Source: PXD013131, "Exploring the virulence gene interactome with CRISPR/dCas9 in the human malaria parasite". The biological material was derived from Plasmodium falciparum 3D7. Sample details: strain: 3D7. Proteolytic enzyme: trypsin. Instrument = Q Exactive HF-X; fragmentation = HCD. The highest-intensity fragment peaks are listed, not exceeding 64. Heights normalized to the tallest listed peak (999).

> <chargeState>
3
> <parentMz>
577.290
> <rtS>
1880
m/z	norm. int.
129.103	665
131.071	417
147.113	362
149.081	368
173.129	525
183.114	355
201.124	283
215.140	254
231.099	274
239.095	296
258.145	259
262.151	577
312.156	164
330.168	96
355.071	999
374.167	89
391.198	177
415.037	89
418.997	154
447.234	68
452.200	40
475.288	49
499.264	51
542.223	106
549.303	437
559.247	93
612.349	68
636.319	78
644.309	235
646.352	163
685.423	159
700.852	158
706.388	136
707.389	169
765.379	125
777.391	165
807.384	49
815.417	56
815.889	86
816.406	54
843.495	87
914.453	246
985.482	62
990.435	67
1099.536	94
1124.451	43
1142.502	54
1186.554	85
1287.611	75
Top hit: VTELTSNAHMNGSIQK
Conf.: 99%
Chemical formula: C71H120N22O26S; Calculated mass: 1728.8465 Da; Cleavages seen: 12 of 15; Source protein: PRE-binding protein (PF3D7_1011800, Q8IJS7); Protein positions: 49-64; Species: Plasmodium falciparum; Neutral mass: 1728.848 Da; Order not shown by the fragments: N11-G12, S13-Q15
Identified fragments: 129.103 y1-H2O, 173.129 a2, 147.113 y1, 183.114 b2-H2O, 201.124 b2, 258.145 y2-NH3, 914.453 y8, 644.309 y12^2+, 777.391 y7, 312.156 b3-H2O, 646.352 y6, 700.852 y13^2+, 765.379 y14^2+, 330.168 b3, 1099.536 y10, 374.167 int(TSNA), 815.889 y15^2+, 1186.554 y11, 1287.611 y12, 985.482 y9, 816.406 b8, 475.288 y4, 807.384 y15-NH3^2+